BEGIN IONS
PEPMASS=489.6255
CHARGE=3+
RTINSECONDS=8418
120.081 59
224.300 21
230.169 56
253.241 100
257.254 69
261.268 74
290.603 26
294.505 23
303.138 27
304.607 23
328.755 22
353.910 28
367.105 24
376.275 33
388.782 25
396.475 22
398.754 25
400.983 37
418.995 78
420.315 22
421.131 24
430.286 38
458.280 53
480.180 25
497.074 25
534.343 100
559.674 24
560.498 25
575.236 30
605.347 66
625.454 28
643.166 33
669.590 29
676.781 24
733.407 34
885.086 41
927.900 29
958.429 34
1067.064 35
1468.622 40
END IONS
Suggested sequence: [TMT6plex]-DIFQSISAK[TMT6plex]
Confidence: 0.95
PTMs: a TMT 6/10/11-plex tag on the N-terminus and a TMT 6/10/11-plex tag on K9
Formula: C61[13C]8H113N13[15N]2O19
Theoretical neutral mass: 1465.8546 Da
Error: +0.0 ppm
Cleavages seen: 5 of 8
Protein: 6-phosphogluconate dehydrogenase, decarboxylating (MGAL_10B021916, A0A8B6H4C2)
Residues: 202-210
Species: Mytilus galloprovincialis
Residues the ladder does not order: D1-I2, S5-I6, S7-A8
Peak assignments:
y1 +K[TMT6plex]: 376.275
y3 +SA: 534.343
b2 +[TMT6plex]-DI: 458.280
b3 +F: 605.347
b4 +Q: 733.407
a2: 430.286
imm(F): 120.081
intact tag: 230.169

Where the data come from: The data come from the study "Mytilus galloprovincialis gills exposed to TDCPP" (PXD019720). The origin of the sample is Mytilus galloprovincialis. Sample conditions: run type: fraction series; material: gills; mixed conditions: control, solvent control (acetone) and TDCPP 10 µg/L at 7 and 28 days; extract: high pH reversed-phase peptide fraction; fraction: fraction 7. For digestion, trypsin was used. Acquired on LTQ Orbitrap Elite.